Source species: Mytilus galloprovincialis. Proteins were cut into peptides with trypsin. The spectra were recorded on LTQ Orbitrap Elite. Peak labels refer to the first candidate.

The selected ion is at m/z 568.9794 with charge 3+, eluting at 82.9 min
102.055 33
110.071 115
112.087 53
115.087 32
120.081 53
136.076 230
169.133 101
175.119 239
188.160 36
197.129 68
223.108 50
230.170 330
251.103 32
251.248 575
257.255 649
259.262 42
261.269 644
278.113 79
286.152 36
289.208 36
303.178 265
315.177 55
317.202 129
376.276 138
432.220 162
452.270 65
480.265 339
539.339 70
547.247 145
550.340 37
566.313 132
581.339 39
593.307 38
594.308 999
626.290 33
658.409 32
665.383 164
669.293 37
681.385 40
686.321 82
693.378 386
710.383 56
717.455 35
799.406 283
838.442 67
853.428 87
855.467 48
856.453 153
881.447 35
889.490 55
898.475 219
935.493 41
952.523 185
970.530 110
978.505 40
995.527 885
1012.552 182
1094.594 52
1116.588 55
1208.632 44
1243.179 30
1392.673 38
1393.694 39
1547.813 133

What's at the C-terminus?
That is arginine (R).

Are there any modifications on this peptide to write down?
Yes, it is modified: a TMT 6/10/11-plex tag on the N-terminus.

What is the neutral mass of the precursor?
1703.916 Da, which is the difference m/z − 1.00728 multiplied by 3.

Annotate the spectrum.
175.119 is y1 +R | 303.178 is y2 +Q | 432.220 is y3 +E | 547.247 is y4 +D | 1012.552 is y8 | 317.202 is b1 +(tmt)-S | 480.265 is b2 +Y | 594.308 is b3 +N | 693.378 is b4 +V | 889.490 is b6 +PV | 286.152 is y2-17 | 686.321 is y5-17 | 799.406 is y6-17 | 898.475 is y7-17 | 995.527 is y8-17 | 1094.594 is y9-17 | 1208.632 is y10-17 | 289.208 is a1 | 452.270 is a2 | 566.313 is a3 | 665.383 is a4 | 169.133 is internal VP-28 | 197.129 is internal VP | 278.113 is internal YN | 581.339 is internal PVIRD | 710.383 is internal PVIRDE | 102.055 is E immonium | 112.087 is R-17 immonium | 136.076 is Y immonium | 230.170 is intact tag

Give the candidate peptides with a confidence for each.
(tmt)-SYNVPVIRDEQR
Confidence in the match: 0.99
Close rivals: -

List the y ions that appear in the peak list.
y1, y2, y3, y4 and y8.

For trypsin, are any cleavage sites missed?
Total missed: 1 (after R8).

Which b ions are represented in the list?
b1, b2, b3, b4 and b6.

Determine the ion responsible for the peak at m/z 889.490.
m/z 889.490 = b6; the first 6 residues (SYNVPV), charge 1+.